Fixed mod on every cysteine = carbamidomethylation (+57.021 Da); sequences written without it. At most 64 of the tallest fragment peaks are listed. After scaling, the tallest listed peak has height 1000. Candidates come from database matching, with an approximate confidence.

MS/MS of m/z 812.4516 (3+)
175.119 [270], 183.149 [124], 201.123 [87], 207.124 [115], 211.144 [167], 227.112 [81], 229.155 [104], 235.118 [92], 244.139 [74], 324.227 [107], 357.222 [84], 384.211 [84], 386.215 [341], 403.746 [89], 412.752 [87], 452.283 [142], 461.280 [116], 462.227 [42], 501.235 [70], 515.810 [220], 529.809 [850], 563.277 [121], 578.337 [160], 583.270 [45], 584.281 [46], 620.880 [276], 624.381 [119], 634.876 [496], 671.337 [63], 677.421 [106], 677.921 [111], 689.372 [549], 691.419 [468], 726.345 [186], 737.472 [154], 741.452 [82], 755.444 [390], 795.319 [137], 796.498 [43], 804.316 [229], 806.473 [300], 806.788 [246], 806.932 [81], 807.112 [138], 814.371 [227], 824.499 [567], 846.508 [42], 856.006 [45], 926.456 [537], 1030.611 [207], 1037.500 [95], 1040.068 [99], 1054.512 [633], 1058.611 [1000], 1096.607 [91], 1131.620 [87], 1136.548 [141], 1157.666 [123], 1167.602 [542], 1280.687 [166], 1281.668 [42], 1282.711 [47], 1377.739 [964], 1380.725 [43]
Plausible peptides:
- SRIPGLLSPHPLLQLSYTATDR, 0.99
Intensity explained: 74% | From protein: Fatty acid synthase (FASN, P49327) | Residues: 1254-1275 | Order not fixed by the main ion series: S1-R2, P4-L6, L15-S16, A19-D21
Peak identities:
y1: 175.119
y4: 462.227
y5: 563.277
y6: 726.345
y8: 926.456
y9: 1054.512
y10: 1167.602
y11: 1280.687
y12: 1377.739
y12^2: 689.372
y19^2: 1040.068
y20^2: 1096.607
b2: 244.139
b3: 357.222
b6: 624.381
b7: 737.472
b8: 824.499
b8^2: 412.752
b9^2: 461.280
b10: 1058.611
b10^2: 529.809
b11^2: 578.337
b12^2: 634.876
b13^2: 691.419
b14^2: 755.444
y9-NH3: 1037.500
b2-NH3: 227.112
b8-H2O^2: 403.746
b16-H2O^2: 846.508
a10: 1030.611
internal IP-CO: 183.149
internal LS: 201.123
internal PH-CO: 207.124
internal IP: 211.144
internal PH: 235.118
internal PLL: 324.227
internal PLLQ: 452.283

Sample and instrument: Species: Homo sapiens. Recorded for this sample: run type: fraction series; strain: Hep3B; material: cells; health: hepatocellular carcinoma; method: Q Exactive, data-dependent LC-MS/MS; fraction: fraction 21. Peptide fragmentation: HCD.